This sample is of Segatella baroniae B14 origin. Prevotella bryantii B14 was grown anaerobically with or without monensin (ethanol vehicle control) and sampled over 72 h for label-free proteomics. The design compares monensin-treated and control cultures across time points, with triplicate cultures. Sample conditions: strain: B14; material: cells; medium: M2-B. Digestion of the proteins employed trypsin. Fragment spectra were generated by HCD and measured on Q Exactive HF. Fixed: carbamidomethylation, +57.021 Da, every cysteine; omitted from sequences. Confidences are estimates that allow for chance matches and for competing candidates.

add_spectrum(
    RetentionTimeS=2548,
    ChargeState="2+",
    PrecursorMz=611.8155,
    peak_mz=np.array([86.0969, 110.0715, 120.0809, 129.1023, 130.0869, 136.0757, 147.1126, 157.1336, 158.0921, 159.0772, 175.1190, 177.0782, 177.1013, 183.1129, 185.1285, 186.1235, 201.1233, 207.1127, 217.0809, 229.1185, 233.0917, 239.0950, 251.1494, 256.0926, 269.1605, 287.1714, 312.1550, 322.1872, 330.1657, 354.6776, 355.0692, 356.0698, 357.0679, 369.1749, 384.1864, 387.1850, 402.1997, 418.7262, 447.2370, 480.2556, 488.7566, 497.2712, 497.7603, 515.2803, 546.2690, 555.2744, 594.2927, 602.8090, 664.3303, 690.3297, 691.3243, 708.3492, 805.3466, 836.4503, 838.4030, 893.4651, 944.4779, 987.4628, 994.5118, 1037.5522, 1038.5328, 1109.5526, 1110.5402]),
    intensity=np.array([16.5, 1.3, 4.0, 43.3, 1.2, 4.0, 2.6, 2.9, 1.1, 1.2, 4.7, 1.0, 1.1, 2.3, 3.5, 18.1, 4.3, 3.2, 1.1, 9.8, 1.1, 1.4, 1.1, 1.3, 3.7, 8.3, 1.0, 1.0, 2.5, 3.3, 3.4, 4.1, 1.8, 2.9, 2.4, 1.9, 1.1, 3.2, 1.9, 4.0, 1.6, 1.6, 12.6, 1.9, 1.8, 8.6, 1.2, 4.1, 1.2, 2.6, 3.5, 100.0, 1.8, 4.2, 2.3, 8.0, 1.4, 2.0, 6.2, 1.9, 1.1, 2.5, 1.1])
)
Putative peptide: LDTGKPMGTFR [confident, 99%]
PTMs: none
Elemental formula: C53H87N15O16S
Calculated mass: 1221.6176 Da
Species: Segatella baroniae
Order not fixed by the main ion series: P6-M7, G8-T9
What each peak is: 86.10 (imm L/I), 120.08 (imm F), 158.09 (y1-NH3), 159.08 (int. TG), 175.12 (y1), 186.12 (int. GK), 201.12 (a2), 217.08 (int. DT), 229.12 (b2), 269.16 (int. TGK-H2O), 287.17 (int. TGK), 312.16 (b3-H2O), 322.19 (y2), 330.17 (b3), 354.68 (y6^2+), 369.17 (b4-H2O), 387.19 (b4), 402.20 (int. DTGK), 418.73 (y7^2+), 447.24 (y8^2+), 480.26 (y4), 488.76 (y9-H2O^2+), 497.27 (b5-H2O), 497.76 (y9^2+), 515.28 (b5), 546.27 (y10-H2O^2+), 555.27 (y10^2+), 602.81 (prec-H2O^2+), 691.32 (y6-NH3), 708.35 (y6), 836.45 (y7), 893.47 (y8), 994.51 (y9)